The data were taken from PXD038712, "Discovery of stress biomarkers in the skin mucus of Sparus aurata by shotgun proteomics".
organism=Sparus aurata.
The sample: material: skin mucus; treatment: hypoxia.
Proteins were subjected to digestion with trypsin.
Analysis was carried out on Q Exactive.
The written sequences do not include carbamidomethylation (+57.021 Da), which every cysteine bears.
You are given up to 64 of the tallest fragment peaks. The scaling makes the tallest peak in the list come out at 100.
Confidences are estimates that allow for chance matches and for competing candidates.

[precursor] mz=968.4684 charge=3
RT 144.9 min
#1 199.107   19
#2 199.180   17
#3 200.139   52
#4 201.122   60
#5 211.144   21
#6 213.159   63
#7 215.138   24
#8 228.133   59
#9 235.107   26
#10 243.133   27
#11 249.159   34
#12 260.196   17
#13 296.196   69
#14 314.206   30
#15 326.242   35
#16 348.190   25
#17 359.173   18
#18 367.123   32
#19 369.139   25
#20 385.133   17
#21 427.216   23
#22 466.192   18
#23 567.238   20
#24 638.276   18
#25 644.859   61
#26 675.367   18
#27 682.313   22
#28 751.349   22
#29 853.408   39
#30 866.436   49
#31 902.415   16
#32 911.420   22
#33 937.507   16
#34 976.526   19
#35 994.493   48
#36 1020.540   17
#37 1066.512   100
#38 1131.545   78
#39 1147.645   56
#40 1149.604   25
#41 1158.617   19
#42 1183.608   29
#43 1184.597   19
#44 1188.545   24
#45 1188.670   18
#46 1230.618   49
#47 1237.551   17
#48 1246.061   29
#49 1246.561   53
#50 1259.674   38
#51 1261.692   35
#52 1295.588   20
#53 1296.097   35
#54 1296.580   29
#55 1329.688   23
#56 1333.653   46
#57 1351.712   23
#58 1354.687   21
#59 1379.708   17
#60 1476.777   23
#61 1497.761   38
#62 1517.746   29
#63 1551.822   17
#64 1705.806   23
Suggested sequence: LSIVDDEPTLDGMGMVVHQALTEYNR (99%)
Elemental formula: C124H199N33O43S2; Error: -0.2 ppm; Share of listed intensity explained: 41%; Cleavages seen: 13 of 25; Protein's organism: Sparus aurata; Observed mass: 2902.383 Da; Stretches of unproven order: L1-S2, D6-E7, P8-D11, G12-M13, G14-M15, A20-L21, T22-R26
Fragment annotation:
1066.512  y19^2
1131.545  y9
296.196  b3-H2O
201.122  b2
1246.561  y22^2 13C
1230.618  y10
866.436  y7
994.493  y8
853.408  y15^2
1296.097  y23^2 13C
314.206  b3
1517.746  y13
1246.061  y22^2
1188.545  y21^2
1329.688  y11
1705.806  y15
427.216  int(PTLD)
682.313  y5
1295.588  y23^2
1237.551  y22-NH3^2
902.415  y16-NH3^2